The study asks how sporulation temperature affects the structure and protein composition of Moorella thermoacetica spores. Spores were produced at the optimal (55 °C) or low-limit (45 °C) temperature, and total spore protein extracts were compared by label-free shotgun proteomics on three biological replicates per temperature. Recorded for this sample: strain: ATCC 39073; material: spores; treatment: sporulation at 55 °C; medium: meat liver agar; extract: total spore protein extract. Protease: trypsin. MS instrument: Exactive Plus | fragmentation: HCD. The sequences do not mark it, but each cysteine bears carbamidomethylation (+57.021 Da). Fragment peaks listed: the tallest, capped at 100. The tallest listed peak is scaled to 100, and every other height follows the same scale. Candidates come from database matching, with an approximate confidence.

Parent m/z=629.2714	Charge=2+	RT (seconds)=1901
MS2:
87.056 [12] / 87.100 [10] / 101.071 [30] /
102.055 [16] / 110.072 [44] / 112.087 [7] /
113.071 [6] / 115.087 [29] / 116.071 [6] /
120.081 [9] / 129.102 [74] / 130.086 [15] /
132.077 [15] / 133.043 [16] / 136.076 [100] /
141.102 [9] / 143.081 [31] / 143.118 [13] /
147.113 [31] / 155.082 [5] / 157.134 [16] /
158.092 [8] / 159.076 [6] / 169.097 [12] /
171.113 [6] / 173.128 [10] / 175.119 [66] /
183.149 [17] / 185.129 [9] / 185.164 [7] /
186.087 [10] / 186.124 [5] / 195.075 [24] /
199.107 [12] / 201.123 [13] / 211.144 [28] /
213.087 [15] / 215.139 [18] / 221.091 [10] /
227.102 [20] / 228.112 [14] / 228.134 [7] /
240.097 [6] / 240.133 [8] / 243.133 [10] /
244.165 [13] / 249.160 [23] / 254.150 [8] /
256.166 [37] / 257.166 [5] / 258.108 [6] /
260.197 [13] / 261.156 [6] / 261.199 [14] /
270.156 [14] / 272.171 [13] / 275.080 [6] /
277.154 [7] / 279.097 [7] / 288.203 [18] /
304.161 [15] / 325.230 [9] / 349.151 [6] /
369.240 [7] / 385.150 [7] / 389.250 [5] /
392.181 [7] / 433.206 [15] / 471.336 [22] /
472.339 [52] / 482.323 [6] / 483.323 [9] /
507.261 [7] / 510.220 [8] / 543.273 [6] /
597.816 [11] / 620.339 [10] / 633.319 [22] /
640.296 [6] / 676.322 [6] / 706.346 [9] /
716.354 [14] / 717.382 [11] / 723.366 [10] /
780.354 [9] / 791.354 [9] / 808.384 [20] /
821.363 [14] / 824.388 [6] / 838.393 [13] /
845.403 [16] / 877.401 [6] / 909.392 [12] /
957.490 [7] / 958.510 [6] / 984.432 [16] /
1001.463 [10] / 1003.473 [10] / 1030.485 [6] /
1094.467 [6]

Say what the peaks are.
y1 +R 175.119; y2 +E 304.161; y3 +E 433.206; y5 +SI 633.319; y6 +M[+15.9949] 780.354; y7 +E 909.392; y9 +GQ 1094.467; b2 +YG 221.091; b3 +Q 349.151; y1-NH3 158.092; y6-CH4SO 716.354; y7-CH4SO 845.403; y8-H2O++ 510.220; y9-CH4SO 1030.485; Q immonium 101.071; E immonium 102.055; R-NH3 immonium 112.087; Y immonium 136.076

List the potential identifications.
YGQEM[+15.9949]SIEER
Estimated confidence: 0.99
Other candidates: none

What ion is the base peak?
m/z 136.076: Y immonium, the immonium ion of tyrosine.

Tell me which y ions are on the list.
y1, y2, y3, y5, y6, y7 and y9.